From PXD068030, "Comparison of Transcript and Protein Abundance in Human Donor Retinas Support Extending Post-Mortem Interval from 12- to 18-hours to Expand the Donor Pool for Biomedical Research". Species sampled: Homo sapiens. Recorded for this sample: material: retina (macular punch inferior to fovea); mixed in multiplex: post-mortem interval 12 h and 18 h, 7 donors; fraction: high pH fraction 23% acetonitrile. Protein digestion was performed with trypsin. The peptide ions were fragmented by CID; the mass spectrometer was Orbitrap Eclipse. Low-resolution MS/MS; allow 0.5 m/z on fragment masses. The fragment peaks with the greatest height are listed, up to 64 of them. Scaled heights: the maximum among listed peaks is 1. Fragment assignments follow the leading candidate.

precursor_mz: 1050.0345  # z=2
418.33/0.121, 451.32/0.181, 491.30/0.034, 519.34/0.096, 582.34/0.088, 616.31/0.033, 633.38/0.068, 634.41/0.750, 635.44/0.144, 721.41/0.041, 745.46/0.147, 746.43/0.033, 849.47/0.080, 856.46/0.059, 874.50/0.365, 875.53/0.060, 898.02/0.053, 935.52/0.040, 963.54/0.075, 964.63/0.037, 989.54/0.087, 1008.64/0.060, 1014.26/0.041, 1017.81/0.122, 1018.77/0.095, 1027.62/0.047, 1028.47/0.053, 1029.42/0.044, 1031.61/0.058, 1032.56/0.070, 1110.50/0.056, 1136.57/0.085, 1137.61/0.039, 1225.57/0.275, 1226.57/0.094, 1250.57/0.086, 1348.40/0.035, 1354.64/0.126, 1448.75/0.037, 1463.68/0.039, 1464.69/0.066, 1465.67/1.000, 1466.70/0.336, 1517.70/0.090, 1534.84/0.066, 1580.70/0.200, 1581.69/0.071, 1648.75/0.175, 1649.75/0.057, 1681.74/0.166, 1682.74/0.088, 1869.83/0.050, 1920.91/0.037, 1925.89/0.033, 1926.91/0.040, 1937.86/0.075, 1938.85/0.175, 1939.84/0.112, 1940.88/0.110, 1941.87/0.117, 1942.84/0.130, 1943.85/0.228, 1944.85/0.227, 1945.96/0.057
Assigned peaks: y1+ = 451.32, y2+ = 582.34, y3+ = 745.46, y4+ = 874.50, y5+ = 989.54, y6+ = 1136.57, y7+ = 1250.57, y9+ = 1465.67, y10+ = 1580.70, y11+ = 1681.74, b1+ = 418.33, b2+ = 519.34, b3+ = 634.41, b4+ = 721.41, b5+ = 849.47, b6+ = 963.54, b7+ = 1110.50, b8+ = 1225.57, b9+ = 1354.64, b10+ = 1517.70, b11+ = 1648.75, y4-H2O+ = 856.46, y9-NH3+ = 1448.75, b3-H2O+ = 616.31, a2+ = 491.30, a6+ = 935.52, b3+ iso1 = 635.44, y3+ iso1 = 746.43, y4+ iso1 = 875.53, b6+ iso1 = 964.63, y6+ iso1 = 1137.61, b8+ iso1 = 1226.57, y9+ iso1 = 1466.70, y10+ iso1 = 1581.69, b11+ iso1 = 1649.75, y11+ iso1 = 1682.74
ID: (tmtpro)-LTN(deam)SQNFDEYMK(tmtpro) [95%]
Mods: a TMTpro tag on the N-terminus, deamidation on N3 and a TMTpro tag on K12 | Chemical formula: C80[13C]14H145N17[15N]4O30S | Calculated mass: 2098.0538 Da | Precursor mass error: +0.3 ppm | Explained intensity: 70% | Bond coverage: 11 of 11 | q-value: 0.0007 | Taxon: Homo sapiens | Precursor neutral mass: 2098.054 Da | Stretches of unproven order: none